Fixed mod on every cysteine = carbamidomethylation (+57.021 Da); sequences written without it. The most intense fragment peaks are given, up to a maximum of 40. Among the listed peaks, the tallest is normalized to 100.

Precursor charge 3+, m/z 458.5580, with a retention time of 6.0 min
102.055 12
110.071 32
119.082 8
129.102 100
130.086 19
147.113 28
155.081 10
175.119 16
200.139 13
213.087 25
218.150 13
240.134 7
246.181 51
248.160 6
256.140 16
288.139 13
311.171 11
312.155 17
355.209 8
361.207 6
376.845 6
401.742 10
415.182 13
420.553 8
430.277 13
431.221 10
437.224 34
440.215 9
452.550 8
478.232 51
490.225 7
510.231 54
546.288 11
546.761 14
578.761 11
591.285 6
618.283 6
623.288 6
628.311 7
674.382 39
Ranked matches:
- RRM[Oxidation]DEISDHAK [90%]
Mods: oxidation on M3 | Elemental formula: C54H92N20O20S | Precursor error: +0.3 ppm | Share of listed intensity explained: 47% | Protein match: Eukaryotic translation initiation factor 5 (EIF5, P55010) | Location: 214-224 | Taxon: Homo sapiens
Interpreted peaks: 102.055 is Imm-E, 110.071 is Imm-H, 129.102 is y1-H2O+, 130.086 is y1-NH3+, 147.113 is y1+, 200.139 is y2-H2O+, 218.150 is y2+, 288.139 is b4++, 355.209 is y3+, 437.224 is precursor-CH4SO+++, 452.550 is precursor-H2O+++, 510.231 is b8++, 578.761 is b9++

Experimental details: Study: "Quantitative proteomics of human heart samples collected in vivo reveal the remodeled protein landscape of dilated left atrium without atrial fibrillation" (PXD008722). The origin of the sample is Homo sapiens. Sample conditions: material: right atrium biopsy; clinical group: mitral valve regurgitation; fraction: 3. The protein sample was treated with trypsin for digestion. Instrument used: Q Exactive. Fragmentation used: HCD.